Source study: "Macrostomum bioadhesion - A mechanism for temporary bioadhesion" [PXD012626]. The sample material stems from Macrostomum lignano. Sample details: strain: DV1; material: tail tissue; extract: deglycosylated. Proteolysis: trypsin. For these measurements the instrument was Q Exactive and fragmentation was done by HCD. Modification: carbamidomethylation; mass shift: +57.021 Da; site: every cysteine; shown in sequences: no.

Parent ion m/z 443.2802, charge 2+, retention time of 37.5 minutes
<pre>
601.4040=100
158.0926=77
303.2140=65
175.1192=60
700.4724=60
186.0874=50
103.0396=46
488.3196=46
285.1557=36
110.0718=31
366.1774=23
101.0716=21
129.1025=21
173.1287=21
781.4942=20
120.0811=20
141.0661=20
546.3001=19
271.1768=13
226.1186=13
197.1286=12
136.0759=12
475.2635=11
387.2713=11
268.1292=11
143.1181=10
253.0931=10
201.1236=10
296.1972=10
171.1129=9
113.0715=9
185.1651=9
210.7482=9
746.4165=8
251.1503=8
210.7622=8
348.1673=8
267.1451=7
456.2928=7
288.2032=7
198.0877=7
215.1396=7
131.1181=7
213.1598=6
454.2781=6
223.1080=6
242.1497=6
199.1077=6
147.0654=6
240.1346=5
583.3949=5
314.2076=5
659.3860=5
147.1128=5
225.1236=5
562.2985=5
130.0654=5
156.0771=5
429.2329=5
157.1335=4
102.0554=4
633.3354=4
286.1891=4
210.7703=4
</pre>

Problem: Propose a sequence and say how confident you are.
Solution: NAVLTVLR
Estimated confidence: 0.99

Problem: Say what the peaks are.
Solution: 601.4040: y_5 | 158.0926: a_2 | 175.1192: y_1 | 700.4724: y_6 | 186.0874: b_2 | 488.3196: y_4 | 285.1557: b_3 | 173.1287: internal TV-28 | 271.1768: y_2-17 | 197.1286: internal LT-18 | 387.2713: y_3 | 268.1292: b_3-17 | 143.1181: internal AV-28 | 201.1236: internal TV | 296.1972: internal VLT-18 | 171.1129: internal AV | 185.1651: internal VL-28 | 267.1451: b_3-18 | 288.2032: y_2 | 215.1396: internal LT | 213.1598: internal VL | 583.3949: y_5-18 | 314.2076: internal VLT